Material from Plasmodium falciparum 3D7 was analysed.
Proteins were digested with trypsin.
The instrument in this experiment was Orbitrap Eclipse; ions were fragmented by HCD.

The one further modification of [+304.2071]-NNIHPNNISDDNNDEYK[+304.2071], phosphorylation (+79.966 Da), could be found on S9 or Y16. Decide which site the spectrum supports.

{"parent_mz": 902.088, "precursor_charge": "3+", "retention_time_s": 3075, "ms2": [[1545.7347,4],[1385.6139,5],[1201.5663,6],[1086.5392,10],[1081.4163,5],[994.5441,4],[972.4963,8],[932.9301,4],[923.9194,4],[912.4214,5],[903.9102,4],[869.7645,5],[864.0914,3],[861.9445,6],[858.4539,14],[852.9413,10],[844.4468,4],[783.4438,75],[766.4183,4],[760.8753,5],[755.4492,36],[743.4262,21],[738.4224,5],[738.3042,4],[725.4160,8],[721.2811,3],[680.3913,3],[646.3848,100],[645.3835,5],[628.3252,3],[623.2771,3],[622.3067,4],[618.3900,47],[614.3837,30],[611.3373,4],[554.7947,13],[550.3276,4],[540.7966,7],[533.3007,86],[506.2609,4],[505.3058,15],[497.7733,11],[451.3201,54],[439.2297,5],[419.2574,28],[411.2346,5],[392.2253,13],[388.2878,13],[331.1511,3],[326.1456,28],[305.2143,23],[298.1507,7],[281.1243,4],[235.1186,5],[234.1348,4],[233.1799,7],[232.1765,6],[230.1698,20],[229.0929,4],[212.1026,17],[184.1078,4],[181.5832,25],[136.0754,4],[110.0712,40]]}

The modification must be on S9, not on Y16, to fit y(2) at 614.3837, y(3) at 743.4262 and y(4) at 858.4539. The site is S9, that is, [+304.2071]-NNIHPNNIS[+79.9663]DDNNDEYK[+304.2071].

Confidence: confident, 99%
Assigned peaks:
  110.0712 imm H
  136.0754 imm Y
  184.1078 internal-PN-CO
  212.1026 internal-PN
  229.0929 internal-NN
  235.1186 internal-HP
  305.2143 tag ion
  326.1456 internal-PNN
  392.2253 b(4)++
  419.2574 b(1)
  439.2297 internal-PNNI
  451.3201 y(1)
  497.7733 b(6)++
  505.3058 a(2)
  533.3007 b(2)
  554.7947 b(7)++
  611.3373 b(8)++
  614.3837 y(2)
  618.3900 a(3)
  646.3848 b(3)
  725.4160 y(3)-H2O
  743.4262 y(3)
  755.4492 a(4)
  760.8753 b(11)-H3PO4++
  766.4183 b(4)-NH3
  783.4438 b(4)
  858.4539 y(4)
  912.4214 y(13)-H3PO4++
  972.4963 y(5)
  994.5441 b(6)
  1086.5392 y(6)
  1201.5663 y(7)
  1385.6139 y(9)-H3PO4